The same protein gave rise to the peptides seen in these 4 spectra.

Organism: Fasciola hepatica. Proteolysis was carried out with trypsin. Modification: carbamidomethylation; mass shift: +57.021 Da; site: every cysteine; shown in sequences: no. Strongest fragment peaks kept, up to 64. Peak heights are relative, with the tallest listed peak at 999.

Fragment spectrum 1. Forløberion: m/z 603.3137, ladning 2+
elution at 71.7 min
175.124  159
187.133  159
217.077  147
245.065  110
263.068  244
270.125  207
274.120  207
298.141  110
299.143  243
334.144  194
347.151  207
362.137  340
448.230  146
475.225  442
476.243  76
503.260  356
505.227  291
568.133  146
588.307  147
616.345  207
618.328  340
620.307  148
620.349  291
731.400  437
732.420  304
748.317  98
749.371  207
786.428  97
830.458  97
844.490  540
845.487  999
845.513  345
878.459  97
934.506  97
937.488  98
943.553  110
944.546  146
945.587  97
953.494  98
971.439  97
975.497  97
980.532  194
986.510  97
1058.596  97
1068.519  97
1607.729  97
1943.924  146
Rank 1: M[Oxidation]DVILLDSAGR (prob. 99%)
Fragment ions: b2 at 263.07; b3-CH4SO at 298.14; a3 at 334.14; b3 at 362.14; b4 at 475.23; y5 at 505.23; b5 at 588.31; y6 at 618.33; y7 at 731.40; y8 at 844.49; y9 at 943.55; y10 at 1058.60

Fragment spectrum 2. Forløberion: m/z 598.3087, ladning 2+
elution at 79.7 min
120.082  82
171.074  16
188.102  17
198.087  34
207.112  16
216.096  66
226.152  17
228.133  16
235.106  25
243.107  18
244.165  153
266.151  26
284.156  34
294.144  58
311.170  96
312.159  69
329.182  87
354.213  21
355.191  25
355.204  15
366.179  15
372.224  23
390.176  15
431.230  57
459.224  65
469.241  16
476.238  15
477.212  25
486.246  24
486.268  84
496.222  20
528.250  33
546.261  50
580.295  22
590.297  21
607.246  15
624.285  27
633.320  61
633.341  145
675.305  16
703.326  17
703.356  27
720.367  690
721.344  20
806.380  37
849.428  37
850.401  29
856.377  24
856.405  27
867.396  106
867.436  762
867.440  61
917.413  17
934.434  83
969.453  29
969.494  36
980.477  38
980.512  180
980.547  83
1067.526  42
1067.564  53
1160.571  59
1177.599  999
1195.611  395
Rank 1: QSIFSFNQPK (prob. 99%)
Fragment ions: immonium F at 120.08; a2 at 188.10; b2-H2O at 198.09; int(FS-CO) at 207.11; b2 at 216.10; int(FS) at 235.11; int(NQ) at 243.11; y2 at 244.17; b3-H2O at 311.17; b3-NH3 at 312.16; b3 at 329.18; y3-H2O at 354.21; y3 at 372.22; int(FNQ) at 390.18; b4-NH3 at 459.22; y4-NH3 at 469.24; int(SFNQ) at 477.21; y4 at 486.27; int(FSFN) at 496.22; b5-NH3 at 546.26; y5 at 633.34; y6 at 720.37; b7-H2O at 806.38; y7-H2O at 849.43; y7-NH3 at 850.40; y7 at 867.44; b8-H2O at 934.43; y8 at 980.51; y9 at 1067.56; prec at 1195.61

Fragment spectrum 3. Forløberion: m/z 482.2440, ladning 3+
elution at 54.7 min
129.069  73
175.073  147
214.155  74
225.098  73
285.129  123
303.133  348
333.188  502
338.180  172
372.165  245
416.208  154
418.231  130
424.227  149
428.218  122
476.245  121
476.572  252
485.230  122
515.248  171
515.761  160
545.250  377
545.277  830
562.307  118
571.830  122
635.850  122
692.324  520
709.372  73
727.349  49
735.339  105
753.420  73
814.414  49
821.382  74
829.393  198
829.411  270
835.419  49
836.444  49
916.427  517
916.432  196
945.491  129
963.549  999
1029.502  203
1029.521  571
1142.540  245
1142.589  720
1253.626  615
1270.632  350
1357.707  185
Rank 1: SSQLISHFPDASR (prob. 99%)
Fragment ions: b2 at 175.07; int(SH) at 225.10; b3 at 303.13; y3 at 333.19; int(ISH) at 338.18; int(SHF) at 372.17; b4 at 416.21; prec-H2O^3 at 476.25; prec-NH3^3 at 476.57; y5 at 545.28; y6 at 692.32; y7 at 829.39; y8 at 916.43; y9 at 1029.50; y10 at 1142.59; y11-NH3 at 1253.63; b12 at 1270.63; y12 at 1357.71

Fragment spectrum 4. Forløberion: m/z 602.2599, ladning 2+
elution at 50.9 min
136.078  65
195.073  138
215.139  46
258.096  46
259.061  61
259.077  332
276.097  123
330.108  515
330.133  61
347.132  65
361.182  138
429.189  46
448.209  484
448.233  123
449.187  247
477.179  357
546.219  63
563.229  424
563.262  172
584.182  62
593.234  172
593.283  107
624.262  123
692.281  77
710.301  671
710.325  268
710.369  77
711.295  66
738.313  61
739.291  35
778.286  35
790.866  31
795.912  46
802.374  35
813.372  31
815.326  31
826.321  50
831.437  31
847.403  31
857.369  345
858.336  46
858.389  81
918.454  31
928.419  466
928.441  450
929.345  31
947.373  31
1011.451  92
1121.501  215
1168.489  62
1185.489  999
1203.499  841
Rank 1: QM[Oxidation]AFFDSGER (prob. 99%)
Fragment ions: b2 at 276.10; b3-NH3 at 330.11; b3 at 347.13; y3 at 361.18; y7^2 at 429.19; y4 at 448.21; b4-NH3 at 477.18; y5 at 563.23; y6-H2O at 692.28; y6 at 710.30; y7 at 857.37; y8 at 928.42; prec at 1203.50

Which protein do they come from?
T-cell immunomodulatory protein (D915_001347, A0A4E0RM90).

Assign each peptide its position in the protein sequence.
MDVILLDSAGR (168-178), QSIFSFNQPK (189-198), SSQLISHFPDASR (349-361), QMAFFDSGER (530-539).

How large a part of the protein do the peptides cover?
Of 745 residues, they cover 44 (6%).